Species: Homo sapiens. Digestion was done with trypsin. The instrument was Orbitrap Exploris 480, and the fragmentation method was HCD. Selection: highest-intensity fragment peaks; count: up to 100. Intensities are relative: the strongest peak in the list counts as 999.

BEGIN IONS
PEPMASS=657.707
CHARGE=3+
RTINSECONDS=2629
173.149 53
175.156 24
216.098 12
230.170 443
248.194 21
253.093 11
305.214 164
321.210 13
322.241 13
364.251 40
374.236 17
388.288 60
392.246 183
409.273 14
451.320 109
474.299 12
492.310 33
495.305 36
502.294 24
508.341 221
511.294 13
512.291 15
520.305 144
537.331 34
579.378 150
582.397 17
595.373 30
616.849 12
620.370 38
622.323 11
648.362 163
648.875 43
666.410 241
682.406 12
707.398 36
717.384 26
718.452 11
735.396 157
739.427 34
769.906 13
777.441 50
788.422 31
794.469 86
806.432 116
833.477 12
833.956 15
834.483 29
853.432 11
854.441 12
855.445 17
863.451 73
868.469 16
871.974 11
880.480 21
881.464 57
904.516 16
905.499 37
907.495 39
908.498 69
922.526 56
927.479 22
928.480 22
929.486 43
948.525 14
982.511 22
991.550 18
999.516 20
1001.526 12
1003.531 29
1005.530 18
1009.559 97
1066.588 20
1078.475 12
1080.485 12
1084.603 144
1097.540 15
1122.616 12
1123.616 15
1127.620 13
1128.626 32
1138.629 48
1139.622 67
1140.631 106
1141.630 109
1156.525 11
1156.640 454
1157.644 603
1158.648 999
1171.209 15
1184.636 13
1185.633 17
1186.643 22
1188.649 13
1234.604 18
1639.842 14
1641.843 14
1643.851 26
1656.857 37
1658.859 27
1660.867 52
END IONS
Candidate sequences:
  [TMTpro]-K[TMTpro]HDNEGSGSK[TMTpro]	0.90
Modifications: a TMTpro tag on the N-terminus, a TMTpro tag on K1 and a TMTpro tag on K10 | Formula: C65[13C]21H142N18[15N]6O27 | Explained intensity: 7% | From protein: X-ray repair cross-complementing protein 6 (XRCC6, P12956) | Location: 544-553 | Measured neutral mass: 1970.099 Da
Interpreted peaks:
mz,ion
451.320,y1 +K[TMTpro]
595.373,y3 +GS
682.406,y4 +S
739.427,y5 +G
868.469,y6 +E
982.511,y7 +N
1097.540,y8 +D
1234.604,y9 +H
495.305,b3 2+ +[TMTpro]-K[TMTpro]HD
616.849,b5 2+ +NE
717.384,b8 2+ +GSG
305.214,tag ion
Looks chimeric with: [TMTpro]-SQQSAGK[TMTpro]/2 at m/z 657.39, with y2 508.341, b2 520.305, y3 579.378, b3 648.362, y4 666.410, b4 735.396, y5 794.469, b5 806.432, b6 863.451, y6 922.526